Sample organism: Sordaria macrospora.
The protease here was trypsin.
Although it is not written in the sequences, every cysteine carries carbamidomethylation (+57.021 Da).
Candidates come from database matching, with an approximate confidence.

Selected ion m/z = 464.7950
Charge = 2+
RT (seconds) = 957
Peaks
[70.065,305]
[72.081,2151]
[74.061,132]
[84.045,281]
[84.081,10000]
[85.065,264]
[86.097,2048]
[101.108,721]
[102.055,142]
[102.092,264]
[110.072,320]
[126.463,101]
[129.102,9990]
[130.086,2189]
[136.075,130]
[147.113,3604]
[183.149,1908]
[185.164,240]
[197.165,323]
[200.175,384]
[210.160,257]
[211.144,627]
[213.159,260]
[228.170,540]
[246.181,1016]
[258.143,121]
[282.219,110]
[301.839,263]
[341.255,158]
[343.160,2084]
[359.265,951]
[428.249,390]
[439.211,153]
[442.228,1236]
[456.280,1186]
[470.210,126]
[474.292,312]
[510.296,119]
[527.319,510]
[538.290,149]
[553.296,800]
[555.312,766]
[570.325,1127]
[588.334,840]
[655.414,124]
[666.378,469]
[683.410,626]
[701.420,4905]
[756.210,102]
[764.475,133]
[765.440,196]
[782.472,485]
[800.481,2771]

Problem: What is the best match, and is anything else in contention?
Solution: KVLNDLVK
Posterior probability: 99%

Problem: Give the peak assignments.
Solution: 147.113 is y(1) | 246.181 is y(2) | 359.265 is y(3) | 474.292 is y(4) | 588.334 is y(5) | 701.420 is y(6) | 800.481 is y(7) | 228.170 is b(2) | 341.255 is b(3) | 570.325 is b(5) | 683.410 is b(6) | 782.472 is b(7) | 129.102 is y(1)-H2O | 130.086 is y(1)-NH3 | 210.160 is b(2)-H2O | 211.144 is b(2)-NH3 | 553.296 is b(5)-NH3 | 666.378 is b(6)-NH3 | 101.108 is a(1) | 200.175 is a(2) | 655.414 is a(6) | 456.280 is parent-NH3 2+ | 185.164 is internal-VL-CO | 213.159 is internal-VL | 343.160 is internal-LND | 442.228 is internal-VLND | 72.081 is V immonium | 84.081 is K-NH3 immonium | 86.097 is L/I immonium